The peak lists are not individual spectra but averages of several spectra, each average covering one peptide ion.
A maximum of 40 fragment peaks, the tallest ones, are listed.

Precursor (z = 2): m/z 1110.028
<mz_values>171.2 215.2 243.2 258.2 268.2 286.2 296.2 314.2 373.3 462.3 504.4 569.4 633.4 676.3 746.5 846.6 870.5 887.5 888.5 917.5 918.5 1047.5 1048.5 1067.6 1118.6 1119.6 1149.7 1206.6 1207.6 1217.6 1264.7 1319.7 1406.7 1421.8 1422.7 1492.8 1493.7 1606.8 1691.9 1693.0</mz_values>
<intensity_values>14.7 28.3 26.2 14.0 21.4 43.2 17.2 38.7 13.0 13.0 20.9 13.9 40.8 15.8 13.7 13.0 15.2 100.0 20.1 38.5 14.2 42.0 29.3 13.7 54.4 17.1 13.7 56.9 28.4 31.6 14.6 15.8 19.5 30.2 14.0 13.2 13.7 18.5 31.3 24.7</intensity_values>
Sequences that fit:
1) ELAVDPTSSIGTMGNIGNAEDK [99%]
Modifications: none
Matched intensity: 52%
Order taken from the database: E1-L2, V4-D5, P6-T7, G14-N15, G17-N18, A19-K22
Labelled peaks:
  215.2 a_2
  243.2 b_2
  286.2 a_3
  296.2 b_3-H2O
  314.2 b_3
  373.3 y_3-H2O
  462.3 y_4
  633.4 y_6
  746.5 y_7
  846.6 y_17++
  917.5 y_9
  918.5 y_9 13C
  1048.5 y_10
  1149.7 y_11
  1206.6 y_12
  1207.6 y_12 13C
  1319.7 y_13
  1406.7 y_14
  1493.7 y_15
  1691.9 y_17
  1693.0 y_17 13C

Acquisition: The biological material was derived from Zea mays. Tandem mass spectra were obtained by HCD. MS2 resolution: low (0.5 m/z tolerance).